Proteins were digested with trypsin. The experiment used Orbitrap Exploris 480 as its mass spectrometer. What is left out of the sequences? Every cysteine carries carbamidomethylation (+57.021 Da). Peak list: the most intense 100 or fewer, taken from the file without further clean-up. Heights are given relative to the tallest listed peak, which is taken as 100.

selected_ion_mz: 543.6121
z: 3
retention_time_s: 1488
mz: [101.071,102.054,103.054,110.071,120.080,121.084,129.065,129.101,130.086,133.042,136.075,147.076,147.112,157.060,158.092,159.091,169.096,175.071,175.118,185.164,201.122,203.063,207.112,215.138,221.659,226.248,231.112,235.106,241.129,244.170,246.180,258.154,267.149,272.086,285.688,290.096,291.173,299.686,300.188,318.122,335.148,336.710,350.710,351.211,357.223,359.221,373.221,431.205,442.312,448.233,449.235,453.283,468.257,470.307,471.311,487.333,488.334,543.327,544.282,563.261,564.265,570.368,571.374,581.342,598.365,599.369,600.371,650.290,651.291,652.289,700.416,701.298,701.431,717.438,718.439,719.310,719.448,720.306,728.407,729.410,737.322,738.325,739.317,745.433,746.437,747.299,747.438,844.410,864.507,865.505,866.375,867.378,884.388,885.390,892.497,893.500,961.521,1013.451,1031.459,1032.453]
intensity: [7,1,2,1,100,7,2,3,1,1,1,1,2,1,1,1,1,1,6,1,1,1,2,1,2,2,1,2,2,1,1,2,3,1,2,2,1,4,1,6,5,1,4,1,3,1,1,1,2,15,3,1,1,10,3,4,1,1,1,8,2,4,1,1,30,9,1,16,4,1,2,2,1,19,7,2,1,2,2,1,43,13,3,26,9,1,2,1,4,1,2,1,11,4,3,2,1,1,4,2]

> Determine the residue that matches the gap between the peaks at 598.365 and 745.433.
A gap of 147.068 fits phenylalanine (F), residue mass 147.068.

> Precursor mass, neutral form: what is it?
The neutral mass is 1627.814 Da, from (m/z − 1.00728) × 3.

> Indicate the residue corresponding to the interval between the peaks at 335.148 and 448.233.
The two peaks differ by 113.085; this matches leucine or isoleucine (L/I), residue mass 113.084.

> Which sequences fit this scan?
TRVLQFFSSDICR (firm, 99%)

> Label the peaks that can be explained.
immonium Q 101.071; immonium F 120.080; immonium F+i 121.084; immonium C(cam) 133.042; int(SS-28) 147.076; int(SS-18) 157.060; y(1)-17 158.092; int(SS) 175.071; y(1) 175.118; int(FS-28) 207.112; int(FS) 235.106; b(2)-17 241.129; b(2) 258.154; int(SSD-18) 272.086; int(SSD) 290.096; b(5)-17^2 291.173; b(5)^2 299.686; b(5)^2+i 300.188; y(2)-17 318.122; y(2) 335.148; b(3) 357.223; b(6)^2 373.221; y(3)-17 431.205; a(4) 442.312; y(3) 448.233; y(3)+i 449.235; b(4)-17 453.283; b(4) 470.307; b(4)+i 471.311; y(4) 563.261; y(4)+i 564.265; a(5) 570.368; a(5)+i 571.374; b(5)-17 581.342; b(5) 598.365; b(5)+i 599.369; b(5)+2i 600.371; y(5) 650.290; y(5)+i 651.291; y(5)+2i 652.289; a(6) 717.438; a(6)+i 718.439; y(6)-18 719.310; a(6)+2i 719.448; b(6)-17 728.407; b(6)-17+i 729.410; y(6) 737.322; y(6)+i 738.325; b(6) 745.433; b(6)+i 746.437; b(6)+2i 747.438; a(7) 864.507; a(7)+i 865.505; y(7)-18 866.375; y(7)-18+i 867.378; y(7) 884.388; y(7)+i 885.390; b(7) 892.497; b(7)+i 893.500; b(8)-18 961.521; y(8)-18 1013.451; y(8) 1031.459